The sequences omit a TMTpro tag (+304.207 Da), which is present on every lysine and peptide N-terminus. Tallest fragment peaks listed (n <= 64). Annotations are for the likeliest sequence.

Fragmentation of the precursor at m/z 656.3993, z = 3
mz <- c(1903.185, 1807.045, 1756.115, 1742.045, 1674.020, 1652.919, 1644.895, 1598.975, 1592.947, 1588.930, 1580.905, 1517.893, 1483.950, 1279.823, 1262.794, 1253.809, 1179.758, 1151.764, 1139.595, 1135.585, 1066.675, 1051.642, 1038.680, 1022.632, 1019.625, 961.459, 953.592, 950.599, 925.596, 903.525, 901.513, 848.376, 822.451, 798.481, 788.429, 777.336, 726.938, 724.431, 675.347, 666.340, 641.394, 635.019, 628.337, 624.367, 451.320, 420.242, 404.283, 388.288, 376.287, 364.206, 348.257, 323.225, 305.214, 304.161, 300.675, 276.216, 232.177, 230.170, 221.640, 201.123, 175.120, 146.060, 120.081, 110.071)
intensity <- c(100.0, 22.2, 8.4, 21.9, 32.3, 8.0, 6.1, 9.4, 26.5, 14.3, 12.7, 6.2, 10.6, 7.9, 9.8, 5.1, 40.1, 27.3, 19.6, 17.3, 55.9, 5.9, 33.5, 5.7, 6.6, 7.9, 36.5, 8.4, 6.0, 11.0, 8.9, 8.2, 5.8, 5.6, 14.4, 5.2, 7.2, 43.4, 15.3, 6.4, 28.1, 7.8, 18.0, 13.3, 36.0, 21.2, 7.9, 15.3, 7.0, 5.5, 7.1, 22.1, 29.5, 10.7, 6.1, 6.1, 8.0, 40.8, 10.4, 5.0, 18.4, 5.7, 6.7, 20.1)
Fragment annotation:
451.32  y_1 +K
641.39  y_2 +W[Trp->Kynurenin]
788.43  y_3 +M[Oxidation]
901.51  y_4 +I
420.24  b_1 +D
953.59  b_3 +KT
1066.68  b_4 +I
1179.76  b_5 +I
624.37  y_2-NH3
724.43  y_3-CH4SO
950.60  y_5-CH4SO
1051.64  y_6-CH4SO
1483.95  y_7-CH4SO
1262.79  b_6-CH4SO
925.60  a_3
1038.68  a_4
1151.76  a_5
305.21  tag ion
Peptide call: DKTIIM[Oxidation]W[Trp->Kynurenin]K
Probability correct: 90%
Modified residues: oxidation on M6 and oxidation to kynurenine on W7
Molecular formula: C71[13C]21H154N14[15N]6O23S
Monoisotopic mass: 1966.1743 Da
Explained intensity: 40%
Source protein: Small ribosomal subunit protein RACK1 (Rack1, P68040)
Residues: 37-44
Stretches of unproven order: K2-T3

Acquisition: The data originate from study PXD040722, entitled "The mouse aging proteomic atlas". The material is from Mus musculus. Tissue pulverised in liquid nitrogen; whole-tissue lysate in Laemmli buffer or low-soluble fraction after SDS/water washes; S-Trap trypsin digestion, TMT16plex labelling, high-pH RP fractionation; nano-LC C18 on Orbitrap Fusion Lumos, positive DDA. Protease: trypsin. Mass spectrometer: Orbitrap Fusion Lumos.